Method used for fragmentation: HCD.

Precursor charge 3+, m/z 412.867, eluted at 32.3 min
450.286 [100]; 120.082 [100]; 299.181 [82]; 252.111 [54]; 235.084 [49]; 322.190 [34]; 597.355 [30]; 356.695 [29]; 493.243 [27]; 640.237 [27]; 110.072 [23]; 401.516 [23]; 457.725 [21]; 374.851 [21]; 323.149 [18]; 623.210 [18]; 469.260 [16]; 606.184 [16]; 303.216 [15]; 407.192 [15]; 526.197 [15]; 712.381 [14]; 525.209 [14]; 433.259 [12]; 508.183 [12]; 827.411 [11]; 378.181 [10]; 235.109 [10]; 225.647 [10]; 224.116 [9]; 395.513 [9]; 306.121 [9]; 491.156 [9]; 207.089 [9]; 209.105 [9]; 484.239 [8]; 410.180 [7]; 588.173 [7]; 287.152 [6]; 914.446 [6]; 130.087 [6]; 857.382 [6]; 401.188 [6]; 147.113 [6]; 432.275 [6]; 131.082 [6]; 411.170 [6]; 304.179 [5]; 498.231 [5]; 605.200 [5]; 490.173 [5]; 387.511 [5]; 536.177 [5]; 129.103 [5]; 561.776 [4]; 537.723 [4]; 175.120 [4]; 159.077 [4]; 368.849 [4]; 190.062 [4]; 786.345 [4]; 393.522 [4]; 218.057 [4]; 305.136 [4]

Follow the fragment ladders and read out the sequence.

The neutral mass of the precursor (m/z 412.867, 3+) is 1235.579 Da.

y series | from C-terminus | start H2O + H+ (19.018):
y1 147.113: +128.095 = K
y2 303.216: +156.103 = R
y3 450.286: +147.070 = F
y4 597.355: +147.069 = F
y5 712.381: +115.026 = D
y6 827.411: +115.030 = D
y7 914.446: +87.035 = S
Going from the last y ion to the whole peptide (MH+): 322.14 = an unresolved gap

The b ladder begins at 1.007 (a proton) and is read from the N-terminus:
b2 252.111: +251.104 = maybe H + N; order not shown
b3 323.149: +71.038 = A
b4 410.180: +87.031 = S
b5 525.209: +115.029 = D
b6 640.237: +115.028 = D

Sequence with mass gaps: {251.104}ASDDFFRK.

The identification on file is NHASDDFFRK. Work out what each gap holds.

NH accounts for the 251.104 gap (calc. 251.102).
The peptide's calculated mass is 1235.568 Da.

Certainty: 0.99
Fragment annotation: y3 at 450.286, immonium F at 120.082, y4++ at 299.181, b2 at 252.111, b2-NH3 at 235.084, y4 at 597.355, y5++ at 356.695, y8++ at 493.243, b6 at 640.237, immonium H at 110.072, y7++ at 457.725, y9+++ at 374.851, b3 at 323.149, b6-NH3 at 623.210, y2 at 303.216, parent-NH3+++ at 407.192, y5 at 712.381, b5 at 525.209, y3-NH3 at 433.259, b5-NH3 at 508.183, y6 at 827.411, y3++ at 225.647, a2 at 224.116, b3-NH3 at 306.121, internal HA at 209.105, y8-H2O++ at 484.239, b4 at 410.180, y7 at 914.446, y1-NH3 at 130.087, y1 at 147.113, y3-H2O at 432.275, internal AS-CO at 131.082, internal FR at 304.179, y1-H2O at 129.103, y9++ at 561.776, internal AS at 159.077, b3-H2O at 305.136